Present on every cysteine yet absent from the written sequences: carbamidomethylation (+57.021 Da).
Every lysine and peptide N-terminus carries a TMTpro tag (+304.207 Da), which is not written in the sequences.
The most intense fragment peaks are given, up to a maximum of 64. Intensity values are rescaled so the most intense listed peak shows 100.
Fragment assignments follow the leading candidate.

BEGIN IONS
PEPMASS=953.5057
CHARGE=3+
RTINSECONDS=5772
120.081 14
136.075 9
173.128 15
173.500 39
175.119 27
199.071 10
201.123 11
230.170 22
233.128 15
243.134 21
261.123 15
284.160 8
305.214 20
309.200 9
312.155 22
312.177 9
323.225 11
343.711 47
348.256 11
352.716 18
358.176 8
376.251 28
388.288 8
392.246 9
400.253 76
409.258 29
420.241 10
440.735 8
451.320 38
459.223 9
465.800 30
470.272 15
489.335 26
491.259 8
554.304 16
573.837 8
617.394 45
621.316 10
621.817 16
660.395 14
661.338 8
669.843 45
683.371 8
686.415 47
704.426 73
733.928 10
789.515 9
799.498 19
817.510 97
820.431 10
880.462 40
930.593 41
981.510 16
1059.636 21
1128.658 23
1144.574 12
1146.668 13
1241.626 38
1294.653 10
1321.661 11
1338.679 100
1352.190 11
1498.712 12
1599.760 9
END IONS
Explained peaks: imm Y (136.075), internal SL-CO (173.128), y1 (175.119), internal SL (201.123), internal PY-CO (233.128), internal LE (243.134), internal PY (261.123), intact tag (305.214), a1 (348.256), internal PPY (358.176), b1 (376.251), y7++ (440.735), internal PPYT (459.223), b2 (489.335), y8++ (491.259), y4 (554.304), b3 (617.394), y10++ (621.316), y11++ (669.843), b4-H2O (686.415), b4 (704.426), a5 (789.515), b5-H2O (799.498), b5 (817.510), y7 (880.462), b6 (930.593), y8 (981.510), b7 (1059.636), b8-H2O (1128.658), y9 (1144.574), b8 (1146.668), y10 (1241.626), y11-NH3 (1321.661), y11 (1338.679), y12 (1498.712), y13 (1599.760)
Best hit: ALQSLLESLTCPPYTPTQHLER
Estimated confidence: high, 99%
Mods: only the fixed ones
Precursor mass error: -0.6 ppm
Backbone bonds with an ion: 17 of 21
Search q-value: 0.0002
Protein: CYFIP related Rac1 interactor A (Cyria, A6HAQ2)
Location: 102-123
Organism: Rattus norvegicus
Stretches of unproven order: P16-Q18, H19-E21

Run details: Species of origin: Rattus norvegicus. Conditions of this sample: material: whole brain. The proteins had been digested by trypsin. Tandem mass spectra were obtained on Orbitrap Fusion by means of HCD fragmentation.